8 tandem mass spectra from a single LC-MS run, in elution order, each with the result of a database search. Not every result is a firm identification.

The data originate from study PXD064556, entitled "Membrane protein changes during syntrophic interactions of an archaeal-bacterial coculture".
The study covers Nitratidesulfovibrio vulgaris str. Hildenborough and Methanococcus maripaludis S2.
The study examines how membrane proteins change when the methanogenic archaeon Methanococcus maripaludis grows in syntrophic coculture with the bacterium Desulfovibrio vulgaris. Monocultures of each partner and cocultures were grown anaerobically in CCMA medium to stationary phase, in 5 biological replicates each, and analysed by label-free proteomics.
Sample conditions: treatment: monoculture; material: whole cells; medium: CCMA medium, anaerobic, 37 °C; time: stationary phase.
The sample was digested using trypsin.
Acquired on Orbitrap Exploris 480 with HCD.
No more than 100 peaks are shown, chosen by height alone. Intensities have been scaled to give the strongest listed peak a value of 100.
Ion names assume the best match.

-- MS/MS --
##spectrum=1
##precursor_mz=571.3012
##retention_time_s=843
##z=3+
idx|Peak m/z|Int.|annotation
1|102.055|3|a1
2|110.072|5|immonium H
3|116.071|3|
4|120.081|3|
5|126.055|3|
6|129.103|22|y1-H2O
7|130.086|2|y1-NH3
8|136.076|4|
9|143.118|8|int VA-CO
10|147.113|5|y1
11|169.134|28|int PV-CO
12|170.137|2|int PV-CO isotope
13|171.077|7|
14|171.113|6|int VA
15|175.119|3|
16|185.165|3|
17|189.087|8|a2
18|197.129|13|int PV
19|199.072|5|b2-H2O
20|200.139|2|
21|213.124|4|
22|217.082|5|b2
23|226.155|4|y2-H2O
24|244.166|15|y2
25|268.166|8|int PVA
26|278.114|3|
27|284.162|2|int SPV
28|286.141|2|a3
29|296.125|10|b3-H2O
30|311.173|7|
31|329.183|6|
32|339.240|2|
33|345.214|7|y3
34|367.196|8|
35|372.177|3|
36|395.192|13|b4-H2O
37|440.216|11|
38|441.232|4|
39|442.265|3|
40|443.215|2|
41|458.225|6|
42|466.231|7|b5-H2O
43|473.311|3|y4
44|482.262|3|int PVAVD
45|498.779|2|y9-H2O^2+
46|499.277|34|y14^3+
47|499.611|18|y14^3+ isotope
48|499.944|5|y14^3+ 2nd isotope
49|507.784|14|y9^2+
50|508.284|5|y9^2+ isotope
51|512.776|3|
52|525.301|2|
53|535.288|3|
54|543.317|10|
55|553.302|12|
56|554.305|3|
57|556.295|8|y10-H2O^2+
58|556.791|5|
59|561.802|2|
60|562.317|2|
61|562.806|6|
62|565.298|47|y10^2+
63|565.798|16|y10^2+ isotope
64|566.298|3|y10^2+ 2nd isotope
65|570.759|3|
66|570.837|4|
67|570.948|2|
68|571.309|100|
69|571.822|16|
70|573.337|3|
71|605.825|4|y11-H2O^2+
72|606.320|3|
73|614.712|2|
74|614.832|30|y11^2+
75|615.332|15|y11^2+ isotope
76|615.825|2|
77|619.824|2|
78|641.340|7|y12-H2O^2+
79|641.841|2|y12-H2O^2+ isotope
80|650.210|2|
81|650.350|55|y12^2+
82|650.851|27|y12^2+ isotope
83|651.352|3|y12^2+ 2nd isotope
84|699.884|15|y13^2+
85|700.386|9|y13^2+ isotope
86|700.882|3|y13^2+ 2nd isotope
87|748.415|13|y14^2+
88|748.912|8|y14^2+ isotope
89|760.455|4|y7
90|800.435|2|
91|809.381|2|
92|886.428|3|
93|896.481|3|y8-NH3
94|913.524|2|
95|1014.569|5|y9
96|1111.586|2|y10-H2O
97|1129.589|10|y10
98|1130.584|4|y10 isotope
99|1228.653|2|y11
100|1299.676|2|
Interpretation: ESPVAVDTH[Oxidation]STVKTPK
Estimated confidence: fair

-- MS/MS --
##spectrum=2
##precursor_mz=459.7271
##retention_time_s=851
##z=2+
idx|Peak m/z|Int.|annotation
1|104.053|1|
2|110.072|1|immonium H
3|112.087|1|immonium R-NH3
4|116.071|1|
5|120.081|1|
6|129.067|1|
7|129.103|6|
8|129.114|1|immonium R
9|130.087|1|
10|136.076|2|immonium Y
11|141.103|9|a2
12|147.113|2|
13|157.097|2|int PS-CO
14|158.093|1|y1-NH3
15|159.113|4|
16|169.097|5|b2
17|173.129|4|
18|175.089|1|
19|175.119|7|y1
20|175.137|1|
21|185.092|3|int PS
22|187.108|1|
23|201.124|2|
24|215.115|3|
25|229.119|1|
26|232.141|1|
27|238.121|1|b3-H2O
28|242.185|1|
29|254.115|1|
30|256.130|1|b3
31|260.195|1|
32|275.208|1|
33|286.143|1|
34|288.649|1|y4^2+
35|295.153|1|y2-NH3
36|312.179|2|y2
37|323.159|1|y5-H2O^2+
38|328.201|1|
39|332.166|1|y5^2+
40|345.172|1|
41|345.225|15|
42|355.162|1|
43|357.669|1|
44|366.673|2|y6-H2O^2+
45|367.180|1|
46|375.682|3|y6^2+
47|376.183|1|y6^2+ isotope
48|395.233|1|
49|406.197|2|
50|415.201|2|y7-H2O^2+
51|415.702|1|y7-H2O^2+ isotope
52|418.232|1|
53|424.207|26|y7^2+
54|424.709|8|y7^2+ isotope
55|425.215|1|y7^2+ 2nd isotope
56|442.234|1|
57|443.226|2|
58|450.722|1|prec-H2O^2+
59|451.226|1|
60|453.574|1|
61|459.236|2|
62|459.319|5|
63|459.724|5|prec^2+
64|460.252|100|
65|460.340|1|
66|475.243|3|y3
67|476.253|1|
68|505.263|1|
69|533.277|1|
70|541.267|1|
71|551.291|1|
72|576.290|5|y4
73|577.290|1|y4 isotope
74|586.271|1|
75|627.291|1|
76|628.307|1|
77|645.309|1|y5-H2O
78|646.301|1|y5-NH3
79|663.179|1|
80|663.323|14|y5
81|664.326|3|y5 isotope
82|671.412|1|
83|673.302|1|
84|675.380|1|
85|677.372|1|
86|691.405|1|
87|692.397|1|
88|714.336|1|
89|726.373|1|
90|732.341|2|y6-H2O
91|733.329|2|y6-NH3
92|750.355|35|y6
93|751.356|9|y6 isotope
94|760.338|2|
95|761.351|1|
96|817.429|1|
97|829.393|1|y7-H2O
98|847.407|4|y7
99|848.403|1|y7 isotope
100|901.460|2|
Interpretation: APSSTYHR
Estimated confidence: firm
Modifications: none
Monoisotopic mass: 917.4355 Da
Error: +4.5 ppm
Source protein: Tryptophan--tRNA ligase (trpS, Q6LWW2)
Location: 230-237
Order taken from the database: none

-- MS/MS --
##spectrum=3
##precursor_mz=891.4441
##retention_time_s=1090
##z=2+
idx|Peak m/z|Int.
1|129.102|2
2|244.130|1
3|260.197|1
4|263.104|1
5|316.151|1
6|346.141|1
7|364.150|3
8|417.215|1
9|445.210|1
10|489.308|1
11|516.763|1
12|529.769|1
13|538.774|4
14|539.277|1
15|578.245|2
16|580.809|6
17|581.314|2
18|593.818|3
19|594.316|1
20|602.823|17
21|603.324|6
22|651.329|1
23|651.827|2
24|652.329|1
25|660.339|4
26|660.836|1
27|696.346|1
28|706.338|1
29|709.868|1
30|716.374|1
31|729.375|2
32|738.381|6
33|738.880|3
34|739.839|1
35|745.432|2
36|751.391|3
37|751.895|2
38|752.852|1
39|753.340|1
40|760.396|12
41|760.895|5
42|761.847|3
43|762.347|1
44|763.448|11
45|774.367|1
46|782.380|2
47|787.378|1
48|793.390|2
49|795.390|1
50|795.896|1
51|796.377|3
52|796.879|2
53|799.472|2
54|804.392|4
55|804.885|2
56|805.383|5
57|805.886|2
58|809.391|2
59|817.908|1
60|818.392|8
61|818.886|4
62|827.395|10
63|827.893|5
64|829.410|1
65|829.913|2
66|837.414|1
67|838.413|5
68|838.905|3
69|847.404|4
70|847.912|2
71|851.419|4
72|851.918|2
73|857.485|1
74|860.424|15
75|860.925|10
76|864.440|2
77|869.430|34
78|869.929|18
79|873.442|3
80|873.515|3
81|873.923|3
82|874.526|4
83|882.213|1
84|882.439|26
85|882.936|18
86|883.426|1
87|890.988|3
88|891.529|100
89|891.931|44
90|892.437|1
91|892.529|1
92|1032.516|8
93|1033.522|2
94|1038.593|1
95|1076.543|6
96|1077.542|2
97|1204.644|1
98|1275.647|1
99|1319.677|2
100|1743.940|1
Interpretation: not identified

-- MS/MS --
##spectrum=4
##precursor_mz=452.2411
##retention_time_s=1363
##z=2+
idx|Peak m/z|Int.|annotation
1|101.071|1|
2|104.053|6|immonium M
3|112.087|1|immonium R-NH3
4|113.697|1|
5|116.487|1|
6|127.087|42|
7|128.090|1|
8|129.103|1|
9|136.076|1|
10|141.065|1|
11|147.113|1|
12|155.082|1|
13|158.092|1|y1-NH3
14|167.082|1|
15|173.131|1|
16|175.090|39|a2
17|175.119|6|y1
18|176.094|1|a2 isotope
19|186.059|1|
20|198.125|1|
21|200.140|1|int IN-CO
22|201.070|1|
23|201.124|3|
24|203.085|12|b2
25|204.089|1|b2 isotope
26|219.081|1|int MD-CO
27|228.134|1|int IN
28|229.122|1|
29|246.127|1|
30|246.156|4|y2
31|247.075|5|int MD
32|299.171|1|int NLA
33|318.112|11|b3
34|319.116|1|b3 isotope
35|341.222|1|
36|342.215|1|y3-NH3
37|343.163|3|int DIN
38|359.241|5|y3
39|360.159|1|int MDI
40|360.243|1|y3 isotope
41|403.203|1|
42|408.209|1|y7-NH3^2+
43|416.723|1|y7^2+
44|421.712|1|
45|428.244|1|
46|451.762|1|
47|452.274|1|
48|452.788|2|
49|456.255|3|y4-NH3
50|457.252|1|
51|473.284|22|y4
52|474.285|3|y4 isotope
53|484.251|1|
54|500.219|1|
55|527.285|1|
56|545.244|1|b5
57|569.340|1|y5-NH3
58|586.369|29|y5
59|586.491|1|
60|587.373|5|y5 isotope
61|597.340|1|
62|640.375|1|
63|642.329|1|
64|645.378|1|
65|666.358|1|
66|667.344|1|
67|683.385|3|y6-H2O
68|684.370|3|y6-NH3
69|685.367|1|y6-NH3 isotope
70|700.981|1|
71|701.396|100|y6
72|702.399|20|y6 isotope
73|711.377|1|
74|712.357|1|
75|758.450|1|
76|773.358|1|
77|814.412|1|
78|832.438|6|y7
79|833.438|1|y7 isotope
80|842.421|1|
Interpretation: AMDINLAR
Estimated confidence: tentative
Competing matches: AMDLNLAR - tentative
The I/L forms fit the peaks equally well.

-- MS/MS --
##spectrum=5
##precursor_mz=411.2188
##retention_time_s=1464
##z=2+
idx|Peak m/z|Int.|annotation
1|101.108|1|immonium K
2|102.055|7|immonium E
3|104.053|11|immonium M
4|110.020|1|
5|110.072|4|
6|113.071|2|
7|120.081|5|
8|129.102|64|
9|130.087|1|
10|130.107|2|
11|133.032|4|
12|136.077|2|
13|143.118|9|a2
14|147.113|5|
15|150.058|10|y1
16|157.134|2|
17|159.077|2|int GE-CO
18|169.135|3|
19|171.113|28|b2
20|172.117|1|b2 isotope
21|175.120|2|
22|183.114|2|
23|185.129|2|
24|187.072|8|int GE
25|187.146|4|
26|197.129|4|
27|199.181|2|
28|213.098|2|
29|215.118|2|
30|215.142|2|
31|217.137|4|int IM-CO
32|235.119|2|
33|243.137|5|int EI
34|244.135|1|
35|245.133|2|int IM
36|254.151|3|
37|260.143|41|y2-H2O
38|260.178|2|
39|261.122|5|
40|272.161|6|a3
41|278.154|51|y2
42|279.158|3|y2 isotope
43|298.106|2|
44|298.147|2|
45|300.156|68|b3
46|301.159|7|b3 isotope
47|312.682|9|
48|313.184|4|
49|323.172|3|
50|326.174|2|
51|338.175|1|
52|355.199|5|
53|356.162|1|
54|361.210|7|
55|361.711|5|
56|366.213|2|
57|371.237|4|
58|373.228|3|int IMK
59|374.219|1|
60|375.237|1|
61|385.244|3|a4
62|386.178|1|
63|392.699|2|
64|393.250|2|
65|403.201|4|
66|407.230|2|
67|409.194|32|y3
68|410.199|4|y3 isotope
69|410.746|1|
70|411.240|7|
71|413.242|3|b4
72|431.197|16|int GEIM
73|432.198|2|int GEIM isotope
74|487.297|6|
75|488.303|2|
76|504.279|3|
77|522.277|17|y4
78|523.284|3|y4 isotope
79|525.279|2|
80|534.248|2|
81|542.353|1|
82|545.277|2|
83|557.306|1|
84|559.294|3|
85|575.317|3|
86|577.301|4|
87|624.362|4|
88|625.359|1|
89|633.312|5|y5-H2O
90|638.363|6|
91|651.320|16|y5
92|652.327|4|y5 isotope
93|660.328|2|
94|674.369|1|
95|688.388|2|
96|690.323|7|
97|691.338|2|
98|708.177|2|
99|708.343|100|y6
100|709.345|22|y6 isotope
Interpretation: IGEIMKM
Estimated confidence: firm
Modifications: none
Monoisotopic mass: 820.4187 Da
Error: +5.3 ppm
Source protein: DNA-directed RNA polymerase subunit Rpo3 (rpo3, A0A7J9P4R7)
Location: 15-21
Order taken from the database: none

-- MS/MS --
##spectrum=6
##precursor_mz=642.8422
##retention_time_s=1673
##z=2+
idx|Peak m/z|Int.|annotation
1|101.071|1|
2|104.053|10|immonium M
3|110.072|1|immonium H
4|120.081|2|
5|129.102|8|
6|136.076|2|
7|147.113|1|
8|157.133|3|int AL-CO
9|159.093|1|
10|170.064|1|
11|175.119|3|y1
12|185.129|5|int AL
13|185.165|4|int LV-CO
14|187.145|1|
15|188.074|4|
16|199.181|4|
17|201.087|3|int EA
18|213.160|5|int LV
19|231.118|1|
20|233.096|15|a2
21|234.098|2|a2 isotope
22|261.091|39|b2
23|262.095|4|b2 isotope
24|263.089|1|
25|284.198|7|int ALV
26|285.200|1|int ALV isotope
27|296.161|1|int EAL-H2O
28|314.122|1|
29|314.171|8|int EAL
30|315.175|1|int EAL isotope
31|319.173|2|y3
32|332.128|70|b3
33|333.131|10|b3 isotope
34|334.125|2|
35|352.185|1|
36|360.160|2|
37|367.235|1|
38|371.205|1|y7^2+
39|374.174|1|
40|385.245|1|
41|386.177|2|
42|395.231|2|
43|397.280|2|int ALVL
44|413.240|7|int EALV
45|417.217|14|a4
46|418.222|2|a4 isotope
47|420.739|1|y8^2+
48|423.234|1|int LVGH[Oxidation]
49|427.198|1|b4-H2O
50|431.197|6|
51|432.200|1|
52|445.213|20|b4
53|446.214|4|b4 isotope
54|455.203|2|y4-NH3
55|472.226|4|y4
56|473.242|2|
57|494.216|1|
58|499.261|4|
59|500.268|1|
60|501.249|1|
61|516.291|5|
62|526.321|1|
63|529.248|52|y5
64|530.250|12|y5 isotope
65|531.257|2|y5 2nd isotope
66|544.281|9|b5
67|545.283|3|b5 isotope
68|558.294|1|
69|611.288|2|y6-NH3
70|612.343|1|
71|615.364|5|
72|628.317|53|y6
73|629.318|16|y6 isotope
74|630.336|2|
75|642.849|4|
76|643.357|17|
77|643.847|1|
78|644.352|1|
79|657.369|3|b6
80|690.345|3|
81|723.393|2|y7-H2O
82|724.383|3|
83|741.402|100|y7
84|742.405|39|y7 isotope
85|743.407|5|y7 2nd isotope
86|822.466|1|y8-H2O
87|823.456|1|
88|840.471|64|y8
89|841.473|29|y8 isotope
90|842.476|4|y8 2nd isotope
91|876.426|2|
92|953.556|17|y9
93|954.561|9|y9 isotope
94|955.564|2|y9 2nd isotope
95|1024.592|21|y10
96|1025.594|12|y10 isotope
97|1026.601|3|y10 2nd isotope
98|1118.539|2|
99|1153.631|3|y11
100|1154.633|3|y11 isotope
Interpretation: MEALVLVGH[Oxidation]GSR
Estimated confidence: good
Modifications: oxidation on H9
Monoisotopic mass: 1283.6656 Da
Error: +3.3 ppm
Source protein: Sirohydrochlorin cobaltochelatase (cbiX, P61819)
Location: 1-12
Order taken from the database: G10-S11

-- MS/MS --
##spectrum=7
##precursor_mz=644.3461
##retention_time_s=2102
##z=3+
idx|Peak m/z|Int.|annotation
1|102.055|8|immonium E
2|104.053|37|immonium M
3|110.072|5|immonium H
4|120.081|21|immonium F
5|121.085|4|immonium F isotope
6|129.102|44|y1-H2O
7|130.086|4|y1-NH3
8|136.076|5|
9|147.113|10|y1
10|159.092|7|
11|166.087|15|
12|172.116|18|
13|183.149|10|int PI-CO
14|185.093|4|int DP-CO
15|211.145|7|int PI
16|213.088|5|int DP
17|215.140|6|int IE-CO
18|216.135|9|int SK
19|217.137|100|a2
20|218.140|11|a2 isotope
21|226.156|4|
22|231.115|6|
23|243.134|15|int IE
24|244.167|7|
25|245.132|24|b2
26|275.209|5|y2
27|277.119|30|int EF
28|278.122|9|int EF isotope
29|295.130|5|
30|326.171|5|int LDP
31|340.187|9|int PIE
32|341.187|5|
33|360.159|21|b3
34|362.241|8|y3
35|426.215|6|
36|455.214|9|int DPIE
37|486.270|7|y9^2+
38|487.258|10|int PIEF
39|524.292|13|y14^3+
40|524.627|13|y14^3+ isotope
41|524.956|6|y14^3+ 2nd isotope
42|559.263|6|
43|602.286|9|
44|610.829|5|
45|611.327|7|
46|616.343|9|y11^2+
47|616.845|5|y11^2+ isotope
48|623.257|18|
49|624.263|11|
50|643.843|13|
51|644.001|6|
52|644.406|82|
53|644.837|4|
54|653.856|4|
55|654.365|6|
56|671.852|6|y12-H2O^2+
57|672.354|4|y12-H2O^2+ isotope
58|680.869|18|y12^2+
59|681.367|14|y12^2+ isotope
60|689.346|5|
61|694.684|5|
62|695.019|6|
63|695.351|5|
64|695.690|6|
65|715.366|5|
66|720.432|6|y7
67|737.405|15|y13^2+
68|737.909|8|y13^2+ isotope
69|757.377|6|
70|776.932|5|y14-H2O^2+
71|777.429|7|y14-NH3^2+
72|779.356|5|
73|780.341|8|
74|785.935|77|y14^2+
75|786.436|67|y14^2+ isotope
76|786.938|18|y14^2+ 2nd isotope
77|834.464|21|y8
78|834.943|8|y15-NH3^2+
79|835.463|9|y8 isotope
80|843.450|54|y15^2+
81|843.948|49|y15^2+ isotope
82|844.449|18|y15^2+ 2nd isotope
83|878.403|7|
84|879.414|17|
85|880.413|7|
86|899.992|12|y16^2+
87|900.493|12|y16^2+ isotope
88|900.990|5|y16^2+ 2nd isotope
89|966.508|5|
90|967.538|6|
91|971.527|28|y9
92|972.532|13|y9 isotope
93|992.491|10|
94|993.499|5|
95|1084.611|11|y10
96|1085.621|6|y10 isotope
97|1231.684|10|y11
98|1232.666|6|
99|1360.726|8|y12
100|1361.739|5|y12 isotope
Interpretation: MLDPIEFIHNASSISKK picked at isotope +1
Estimated confidence: firm
Modifications: none
Monoisotopic mass: 1929.0030 Da
Source protein: LysR family member (MMP0033, Q6M184)
Location: 1-17
Order taken from the database: A11-I14

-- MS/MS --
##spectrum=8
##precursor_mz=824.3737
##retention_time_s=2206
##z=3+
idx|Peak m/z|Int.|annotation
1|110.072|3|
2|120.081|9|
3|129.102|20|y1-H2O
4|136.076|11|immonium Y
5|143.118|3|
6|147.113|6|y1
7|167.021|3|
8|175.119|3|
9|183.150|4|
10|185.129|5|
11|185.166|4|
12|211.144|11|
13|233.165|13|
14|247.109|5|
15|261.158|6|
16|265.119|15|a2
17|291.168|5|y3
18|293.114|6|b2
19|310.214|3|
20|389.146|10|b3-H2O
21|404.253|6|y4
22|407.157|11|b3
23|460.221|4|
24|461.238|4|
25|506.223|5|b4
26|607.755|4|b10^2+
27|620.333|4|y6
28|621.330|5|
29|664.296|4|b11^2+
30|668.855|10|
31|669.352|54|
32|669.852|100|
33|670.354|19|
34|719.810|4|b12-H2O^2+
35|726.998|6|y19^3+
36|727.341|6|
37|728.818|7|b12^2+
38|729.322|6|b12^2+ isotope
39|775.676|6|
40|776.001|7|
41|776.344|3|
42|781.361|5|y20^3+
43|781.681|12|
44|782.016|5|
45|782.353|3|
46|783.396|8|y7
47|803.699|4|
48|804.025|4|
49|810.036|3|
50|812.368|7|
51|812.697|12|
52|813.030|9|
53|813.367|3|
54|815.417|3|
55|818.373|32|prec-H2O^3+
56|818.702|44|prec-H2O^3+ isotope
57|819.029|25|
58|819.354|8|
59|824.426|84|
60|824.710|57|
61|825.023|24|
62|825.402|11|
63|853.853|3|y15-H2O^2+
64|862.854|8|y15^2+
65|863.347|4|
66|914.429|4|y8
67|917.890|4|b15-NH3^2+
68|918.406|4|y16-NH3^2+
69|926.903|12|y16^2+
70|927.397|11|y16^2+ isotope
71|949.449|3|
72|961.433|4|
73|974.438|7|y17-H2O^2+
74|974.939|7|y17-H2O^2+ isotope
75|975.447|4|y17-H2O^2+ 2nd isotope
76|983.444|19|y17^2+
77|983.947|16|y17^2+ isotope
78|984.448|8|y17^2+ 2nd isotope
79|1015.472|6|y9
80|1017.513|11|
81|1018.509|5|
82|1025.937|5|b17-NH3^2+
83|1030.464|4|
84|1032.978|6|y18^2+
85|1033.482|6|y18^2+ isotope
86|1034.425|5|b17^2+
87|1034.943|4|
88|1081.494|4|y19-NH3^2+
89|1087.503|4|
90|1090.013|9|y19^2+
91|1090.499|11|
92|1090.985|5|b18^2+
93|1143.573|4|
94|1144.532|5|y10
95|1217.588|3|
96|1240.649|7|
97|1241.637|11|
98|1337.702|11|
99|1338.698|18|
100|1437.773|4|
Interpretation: EYNVLKENDALETMYSEIGSK, carrying a calcium ion in place of two protons (+37.947 Da) at an undetermined site
Estimated confidence: good
Source protein: Large ribosomal subunit protein eL20 (rpl18a, Q6M157)
Location: 23-43